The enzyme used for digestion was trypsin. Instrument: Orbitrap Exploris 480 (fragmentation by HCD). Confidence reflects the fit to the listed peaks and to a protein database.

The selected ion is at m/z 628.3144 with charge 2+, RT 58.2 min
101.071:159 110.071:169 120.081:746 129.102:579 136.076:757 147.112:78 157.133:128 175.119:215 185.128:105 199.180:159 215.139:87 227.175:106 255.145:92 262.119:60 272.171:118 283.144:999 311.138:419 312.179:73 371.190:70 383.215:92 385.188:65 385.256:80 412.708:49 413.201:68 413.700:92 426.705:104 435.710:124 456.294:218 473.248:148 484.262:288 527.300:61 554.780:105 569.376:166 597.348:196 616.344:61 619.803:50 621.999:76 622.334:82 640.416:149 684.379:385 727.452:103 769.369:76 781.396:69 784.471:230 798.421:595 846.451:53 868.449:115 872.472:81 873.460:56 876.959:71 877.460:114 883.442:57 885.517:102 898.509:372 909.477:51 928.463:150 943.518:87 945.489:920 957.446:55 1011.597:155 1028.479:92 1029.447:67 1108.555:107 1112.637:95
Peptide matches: {"FYFNSLTAHR": "99%"}
Monoisotopic mass: 1254.6146 Da; Precursor mass error: -0.2 ppm; Bond coverage: 9 of 9; Neutral mass: 1254.614 Da
Peak annotations:
101.071 159 none
110.071 169 H immonium
120.081 746 F immonium
129.102 579 none
136.076 757 Y immonium
147.112 78 none
157.133 128 none
175.119 215 y1
185.128 105 none
199.180 159 none
215.139 87 int LT
227.175 106 none
255.145 92 none
262.119 60 int FN
272.171 118 none
283.144 999 a2
311.138 419 b2
312.179 73 y2
371.190 70 none
383.215 92 y3
385.188 65 none
385.256 80 none
412.708 49 none
413.201 68 none
413.700 92 none
426.705 104 none
435.710 124 none
456.294 218 none
473.248 148 y8++
484.262 288 y4
527.300 61 none
554.780 105 y9++
569.376 166 none
597.348 196 y5
616.344 61 none
619.803 50 prec-NH3++
621.999 76 none
622.334 82 none
640.416 149 none
684.379 385 y6
727.452 103 none
769.369 76 none
781.396 69 y7-NH3
784.471 230 none
798.421 595 y7
846.451 53 none
868.449 115 none
872.472 81 none
873.460 56 none
876.959 71 none
877.460 114 none
883.442 57 none
885.517 102 none
898.509 372 none
909.477 51 none
928.463 150 y8-NH3
943.518 87 none
945.489 920 y8
957.446 55 none
1011.597 155 none
1028.479 92 none
1029.447 67 none
1108.555 107 y9
1112.637 95 none
Probable second peptide in the scan: KTELC(+57.02)HTLNGSALALPR (3+), giving 272.171 is y2; 385.256 is y3; 456.294 is y4; 569.376 is y5; 640.416 is y6; 769.369 is b6; 784.471 is y8; 898.509 is y9; 1011.597 is y10; 1112.637 is y11